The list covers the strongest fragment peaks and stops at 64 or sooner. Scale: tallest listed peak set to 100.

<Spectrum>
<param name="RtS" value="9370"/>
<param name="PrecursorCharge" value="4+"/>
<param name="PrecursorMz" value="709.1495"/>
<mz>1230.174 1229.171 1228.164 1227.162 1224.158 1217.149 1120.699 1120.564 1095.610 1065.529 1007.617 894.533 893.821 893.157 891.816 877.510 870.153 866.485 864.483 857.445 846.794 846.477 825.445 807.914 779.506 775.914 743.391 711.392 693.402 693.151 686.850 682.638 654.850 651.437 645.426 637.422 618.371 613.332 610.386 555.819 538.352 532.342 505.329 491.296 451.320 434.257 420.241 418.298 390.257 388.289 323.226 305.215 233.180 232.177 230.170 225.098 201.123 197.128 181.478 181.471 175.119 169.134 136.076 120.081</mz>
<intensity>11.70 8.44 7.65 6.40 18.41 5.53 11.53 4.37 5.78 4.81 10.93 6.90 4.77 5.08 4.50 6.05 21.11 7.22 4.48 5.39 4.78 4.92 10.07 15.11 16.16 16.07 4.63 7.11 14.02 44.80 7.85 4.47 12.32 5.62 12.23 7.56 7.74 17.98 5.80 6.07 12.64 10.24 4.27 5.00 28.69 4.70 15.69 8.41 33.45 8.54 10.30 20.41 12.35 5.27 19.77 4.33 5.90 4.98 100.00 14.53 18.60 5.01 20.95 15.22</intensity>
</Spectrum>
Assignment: [+304.2071]-DK[+304.2071]EEDM[+15.9949]LEVLLDATK[+304.2071]R (firm)
Share of listed intensity explained: 34%; Backbone bonds with an ion: 12 of 15; Protein's organism: Mus musculus; Observed mass: 2832.569 Da; Residues the ladder does not order: K2-E3, A13-K15
Peak labels: 175.12: y1, 305.22: intact tag, 390.26: y4^2, 420.24: b1, 491.30: b3^2, 555.82: b4^2, 610.39: y8^2, 613.33: b5^2, 686.85: b6^2, 693.15: p-CH4SO^4, 693.40: p-CH4SO^4 isotope, 743.39: b7^2, 779.51: y4, 807.91: b8^2, 857.45: b9^2, 877.51: y5-NH3, 894.53: y5, 1007.62: y6, 1120.70: y7

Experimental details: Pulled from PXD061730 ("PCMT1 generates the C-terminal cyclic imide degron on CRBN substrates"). The study's record names Homo sapiens and Mus musculus. Digestion protease: trypsin. These are HCD spectra acquired on Orbitrap Eclipse.